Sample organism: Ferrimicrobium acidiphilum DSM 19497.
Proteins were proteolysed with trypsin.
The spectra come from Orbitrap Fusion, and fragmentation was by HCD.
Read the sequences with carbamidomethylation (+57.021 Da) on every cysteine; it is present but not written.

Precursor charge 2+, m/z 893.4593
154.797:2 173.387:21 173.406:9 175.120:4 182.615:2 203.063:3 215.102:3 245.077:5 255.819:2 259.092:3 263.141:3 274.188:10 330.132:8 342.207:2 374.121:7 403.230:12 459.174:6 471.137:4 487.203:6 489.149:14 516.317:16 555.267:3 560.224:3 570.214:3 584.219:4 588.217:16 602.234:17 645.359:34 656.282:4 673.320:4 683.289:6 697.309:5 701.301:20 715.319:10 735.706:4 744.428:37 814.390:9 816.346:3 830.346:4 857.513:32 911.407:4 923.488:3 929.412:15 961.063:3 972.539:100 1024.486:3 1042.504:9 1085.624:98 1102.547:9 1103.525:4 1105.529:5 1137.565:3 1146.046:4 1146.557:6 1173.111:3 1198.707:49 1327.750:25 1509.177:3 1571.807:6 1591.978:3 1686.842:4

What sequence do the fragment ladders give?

Since the precursor at m/z 893.4593 has charge 2+, its neutral mass is 1784.904 Da.

y series from the C-terminal end, starting value H2O + H+ (19.018):
y1 175.120: +156.102 = R
y2 274.188: +99.068 = V
y3 403.230: +129.042 = E
y4 516.317: +113.087 = L/I
y5 645.359: +129.042 = E
y6 744.428: +99.069 = V
y7 857.513: +113.085 = L/I
y8 972.539: +115.026 = D
y9 1085.624: +113.085 = L/I
y10 1198.707: +113.083 = L/I
y11 1327.750: +129.043 = E
y? 1686.842: +359.092 = residues not identified by this step
How far from the last y ion to MH+? 99.07 = V

For the b series, read from the N-terminus and start from a proton (1.007):
b2 215.102: +214.095 = a gap, perhaps D + V
b3 330.132: +115.030 = D
b4 459.174: +129.042 = E
b5 588.217: +129.043 = E
b6 701.301: +113.084 = L/I
b7 814.390: +113.089 = L/I
b8 929.412: +115.022 = D
b9 1042.504: +113.092 = L/I

From b 215.102, y 1686.842 and the neutral mass: 115.03 = D

Record: peptide VDDEELLDLVELEVR, matched; mass 1784.904 Da, calculated. The masses do not tell L from I, so that choice is not read from the ladders.

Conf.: high, 99%
Peak labels: y1 = 175.120, y2 = 274.188, y3 = 403.230, y4 = 516.317, y5 = 645.359, y6 = 744.428, y7 = 857.513, y8 = 972.539, y9 = 1085.624, y10 = 1198.707, y11 = 1327.750, y14 = 1686.842, b2 = 215.102, b3 = 330.132, b4 = 459.174, b5 = 588.217, b6 = 701.301, b7 = 814.390, b8 = 929.412, b9 = 1042.504, b6-H2O = 683.289, b8-H2O = 911.407, b9-H2O = 1024.486, a5 = 560.224, internal-DE = 245.077, internal-EE = 259.092, internal-DEE = 374.121, internal-DEEL = 487.203, internal-DDEE = 489.149